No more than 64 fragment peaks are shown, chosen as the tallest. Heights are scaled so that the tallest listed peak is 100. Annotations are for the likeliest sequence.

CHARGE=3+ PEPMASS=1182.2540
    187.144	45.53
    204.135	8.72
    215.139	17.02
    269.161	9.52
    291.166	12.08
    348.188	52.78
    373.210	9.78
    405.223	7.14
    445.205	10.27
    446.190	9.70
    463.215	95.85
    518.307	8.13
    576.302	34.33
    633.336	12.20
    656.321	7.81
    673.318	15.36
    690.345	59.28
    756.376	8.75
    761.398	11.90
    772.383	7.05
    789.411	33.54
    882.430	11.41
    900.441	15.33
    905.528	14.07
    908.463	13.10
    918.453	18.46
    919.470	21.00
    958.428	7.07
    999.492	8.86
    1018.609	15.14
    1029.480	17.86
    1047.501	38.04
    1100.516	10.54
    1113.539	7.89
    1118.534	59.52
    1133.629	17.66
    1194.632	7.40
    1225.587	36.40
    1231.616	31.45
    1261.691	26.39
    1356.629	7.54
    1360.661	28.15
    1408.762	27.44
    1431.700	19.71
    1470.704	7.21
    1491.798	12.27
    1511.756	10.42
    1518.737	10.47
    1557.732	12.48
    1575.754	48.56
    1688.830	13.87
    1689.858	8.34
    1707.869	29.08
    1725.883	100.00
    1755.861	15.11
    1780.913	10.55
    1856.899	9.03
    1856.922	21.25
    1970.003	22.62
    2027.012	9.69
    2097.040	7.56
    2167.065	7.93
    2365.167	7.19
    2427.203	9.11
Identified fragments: 204.135: y2 +GK, 291.166: y3 +S, 348.188: y4 +G, 463.215: y5 +N(deam), 576.302: y6 +L, 690.345: y7 +N, 789.411: y8 +V, 918.453: y9 +E, 1047.501: y10 +E, 1118.534: y11 +A, 1231.616: y12 +L, 1360.661: y13 +E, 1431.700: y14 +A, 1518.737: y15 +S, 1575.754: y16 +G, 1688.830: y17 +L, 215.139: b2 +TI, 373.210: b4 +GT, 905.528: b9, 1018.609: b10 +I, 1133.629: b11 +D, 1261.691: b12 +Q, 1408.762: b13 +F, 1725.883: b16 +TTD, 1856.922: b17 +M, 1970.003: b18 +L, 2027.012: b19 +G, 2427.203: b23, 445.205: y5-18, 446.190: y5-17, 673.318: y7-17, 772.383: y8-17, 900.441: y9-18, 1029.480: y10-18, 1100.516: y11-18, 1557.732: y16-18, 1491.798: b14-18, 1707.869: b16-18, 2097.040: b20-17, 187.144: a2, 405.223: int. PVAH, 518.307: int. PVAHI, 633.336: int. PVAHID
Peptide candidates:
1. TIGTKPVAHIDQFTTDMLGSAELAEEVNLN(deam)GSGK | near certain
Modified residues: deamidation on N30; Elemental formula: C152H246N40O55S; Calculated mass: 3543.7403 Da; Bond coverage: 24 of 33; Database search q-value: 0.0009; Precursor neutral mass: 3543.740 Da; Stretches of unproven order: T1-I2, G3-T4, K5-H9, T14-D16, G33-K34

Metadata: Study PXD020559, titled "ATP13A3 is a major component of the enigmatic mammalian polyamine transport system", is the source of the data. Sample source (organism): Cricetulus griseus. Conditions of this sample: strain: CHO cells; material: cells; extract: membrane fraction. Enzymatic digestion was performed using trypsin. MS used: Q Exactive HF. Processing: isotope clusters collapsed and converted to charge 1; other peaks left as measured.